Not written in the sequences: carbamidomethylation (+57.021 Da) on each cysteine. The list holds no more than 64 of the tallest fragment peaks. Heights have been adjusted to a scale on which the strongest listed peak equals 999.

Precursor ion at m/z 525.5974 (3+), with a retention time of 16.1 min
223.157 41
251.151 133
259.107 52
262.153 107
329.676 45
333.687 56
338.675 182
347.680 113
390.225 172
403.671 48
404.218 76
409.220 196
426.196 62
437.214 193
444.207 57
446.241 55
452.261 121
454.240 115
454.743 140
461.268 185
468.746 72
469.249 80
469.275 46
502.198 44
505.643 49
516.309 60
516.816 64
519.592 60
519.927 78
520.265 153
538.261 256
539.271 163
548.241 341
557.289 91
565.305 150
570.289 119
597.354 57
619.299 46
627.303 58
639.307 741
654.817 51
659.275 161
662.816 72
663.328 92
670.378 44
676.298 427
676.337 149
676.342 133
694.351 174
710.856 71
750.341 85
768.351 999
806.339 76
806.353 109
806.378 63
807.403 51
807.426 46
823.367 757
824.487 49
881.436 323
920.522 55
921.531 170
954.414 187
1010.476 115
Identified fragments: 409.220 (y3), 538.261 (y4), 639.307 (y5), 768.351 (y6), 881.436 (y7), 1010.476 (y8), 627.303 (y10 2+), 662.816 (y11 2+), 251.151 (b2), 437.214 (b4), 565.305 (b5), 694.351 (b6), 347.680 (b6 2+), 807.426 (b7), 404.218 (b7 2+), 468.746 (b8 2+), 619.299 (b11 2+), 750.341 (y6-H2O), 710.856 (y12-NH3 2+), 676.342 (b6-H2O), 338.675 (b6-H2O 2+), 223.157 (a2), 519.592 (parent-H2O 3+), 519.927 (parent-NH3 3+), 444.207 (int. ADKE), 469.249 (b8 2+ 13C)
Ranked matches:
1. HLADKEIETEAYR (prob. 99%)
Mods: none | Elemental formula: C68H107N19O24 | Calculated monoisotopic mass: 1573.7736 Da | Matched intensity: 49% | Backbone bonds with an ion: 10 of 12 | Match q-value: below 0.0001 | Stretches of unproven order: H1-L2, Y12-R13

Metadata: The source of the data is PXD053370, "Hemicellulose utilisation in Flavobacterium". Taxon: Flavobacterium sp. F52. Cultures harvested at mid-late growth, lysed by boiling in LDS buffer, single SDS-PAGE gel band excised, reduced/alkylated, trypsin digested; nanoLC-ESI-MS/MS on Orbitrap Fusion, 60 min gradient, 25 cm column; MaxQuant LFQ. Sample conditions: strain: DSM2064 (UW101); material: whole cells; medium: minimal A medium with xyloglucan. Proteolysis: trypsin. Tandem mass spectra were obtained on Orbitrap Fusion.